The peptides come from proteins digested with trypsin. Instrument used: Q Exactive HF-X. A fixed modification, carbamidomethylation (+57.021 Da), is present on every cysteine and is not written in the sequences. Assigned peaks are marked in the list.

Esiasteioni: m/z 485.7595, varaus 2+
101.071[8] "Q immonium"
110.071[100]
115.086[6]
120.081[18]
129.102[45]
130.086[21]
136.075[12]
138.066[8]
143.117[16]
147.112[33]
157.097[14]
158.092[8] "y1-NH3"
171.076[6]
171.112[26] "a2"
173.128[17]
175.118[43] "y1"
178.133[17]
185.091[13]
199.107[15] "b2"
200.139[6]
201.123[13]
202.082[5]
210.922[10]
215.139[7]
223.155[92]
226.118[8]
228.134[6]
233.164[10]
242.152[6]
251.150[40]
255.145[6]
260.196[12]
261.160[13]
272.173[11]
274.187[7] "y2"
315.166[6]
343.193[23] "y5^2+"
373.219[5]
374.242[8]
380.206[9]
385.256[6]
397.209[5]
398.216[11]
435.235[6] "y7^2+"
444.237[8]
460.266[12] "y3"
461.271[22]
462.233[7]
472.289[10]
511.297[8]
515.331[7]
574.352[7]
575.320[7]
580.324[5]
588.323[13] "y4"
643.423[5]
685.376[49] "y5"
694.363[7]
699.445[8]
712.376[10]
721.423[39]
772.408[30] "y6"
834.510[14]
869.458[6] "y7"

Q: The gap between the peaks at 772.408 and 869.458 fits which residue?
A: Subtraction gives 97.050, which matches the residue mass of proline (P) (97.053).

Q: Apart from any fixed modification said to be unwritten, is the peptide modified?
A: No.

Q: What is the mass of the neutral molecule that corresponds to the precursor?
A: The calculation (m/z − 1.00728) × 2 returns 969.504 Da.

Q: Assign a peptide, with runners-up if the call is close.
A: TPSPQWVR
How sure: 99%

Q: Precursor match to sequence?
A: Compared with the calculated m/z (485.7589), the error amounts to +1.3 ppm.

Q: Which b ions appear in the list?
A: b2.

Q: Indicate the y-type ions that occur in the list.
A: y1, y2, y3, y4, y5, y6 and y7.

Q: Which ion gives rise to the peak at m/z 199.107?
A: m/z 199.107 is identified as b2, representing the first 2 residues (TP), charge 1+.